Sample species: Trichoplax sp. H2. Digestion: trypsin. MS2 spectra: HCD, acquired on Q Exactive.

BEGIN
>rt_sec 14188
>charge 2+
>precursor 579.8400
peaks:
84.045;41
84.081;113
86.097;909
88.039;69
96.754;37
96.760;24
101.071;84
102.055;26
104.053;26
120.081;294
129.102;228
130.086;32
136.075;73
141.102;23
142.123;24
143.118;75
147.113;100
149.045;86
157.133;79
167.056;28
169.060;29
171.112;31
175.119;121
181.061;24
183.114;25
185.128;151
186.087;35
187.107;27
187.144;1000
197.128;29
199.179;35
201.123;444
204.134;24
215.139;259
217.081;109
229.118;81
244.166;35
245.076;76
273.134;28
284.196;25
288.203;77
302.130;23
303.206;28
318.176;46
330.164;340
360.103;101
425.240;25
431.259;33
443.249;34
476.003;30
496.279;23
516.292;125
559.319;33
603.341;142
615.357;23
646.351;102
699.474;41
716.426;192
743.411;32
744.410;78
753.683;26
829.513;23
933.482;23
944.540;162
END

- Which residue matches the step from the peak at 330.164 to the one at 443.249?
  They sit 113.085 apart, and that matches leucine or isoleucine (L/I) (residue mass 113.084).

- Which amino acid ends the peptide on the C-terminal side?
  K, that is, lysine.

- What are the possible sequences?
  TLDIITALGNK [near certain]

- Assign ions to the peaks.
  187.144 (a2); 86.097 (immonium L/I); 201.123 (int(LD-CO)); 330.164 (b3); 215.139 (b2); 129.102 (y1-H2O); 716.426 (y7); 944.540 (y9); 185.128 (int(AL)); 603.341 (y6); 84.081 (immonium K-NH3); 147.113 (y1); 229.118 (int(LD)); 157.133 (int(AL-CO)); 143.118 (int(LG-CO)); 88.039 (immonium D); 318.176 (y3); 443.249 (b4); 431.259 (y4); 130.086 (y1-NH3); 171.112 (int(LG)); 197.128 (b2-H2O); 425.240 (b4-H2O); 829.513 (y8)

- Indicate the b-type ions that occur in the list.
  b2, b3 and b4.

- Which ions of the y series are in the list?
  y1, y3, y4, y6, y7, y8 and y9.

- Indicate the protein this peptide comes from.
  Fibrinogen C-terminal domain-containing protein (TRIADDRAFT_59915, B3S6S9, Trichoplax adhaerens), residues 1213 to 1223.